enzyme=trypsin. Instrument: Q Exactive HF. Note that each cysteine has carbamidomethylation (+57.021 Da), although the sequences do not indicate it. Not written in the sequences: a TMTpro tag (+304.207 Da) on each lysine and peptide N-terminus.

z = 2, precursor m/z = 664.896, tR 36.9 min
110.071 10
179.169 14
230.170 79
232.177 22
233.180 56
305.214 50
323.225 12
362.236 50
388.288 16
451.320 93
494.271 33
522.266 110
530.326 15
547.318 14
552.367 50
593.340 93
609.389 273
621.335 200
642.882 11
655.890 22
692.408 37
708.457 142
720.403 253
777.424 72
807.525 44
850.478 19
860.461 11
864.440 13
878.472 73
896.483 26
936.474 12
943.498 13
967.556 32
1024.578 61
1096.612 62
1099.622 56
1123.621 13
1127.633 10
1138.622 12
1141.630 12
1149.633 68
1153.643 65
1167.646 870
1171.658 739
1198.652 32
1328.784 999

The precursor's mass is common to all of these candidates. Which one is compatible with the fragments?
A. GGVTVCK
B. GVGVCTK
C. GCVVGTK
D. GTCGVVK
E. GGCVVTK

C.

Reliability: 99%
Fragment matches: 451.320 y1+ | 552.367 y2+ | 609.389 y3+ | 708.457 y4+ | 807.525 y5+ | 967.556 y6+ | 362.236 b1+ | 522.266 b2+ | 621.335 b3+ | 720.403 b4+ | 777.424 b5+ | 878.472 b6+ | 860.461 b6-H2O+ | 494.271 a2+ | 593.340 a3+ | 692.408 a4+ | 850.478 a6+ | 655.890 prec-H2O++ | 1328.784 prec+ | 305.214 whole tag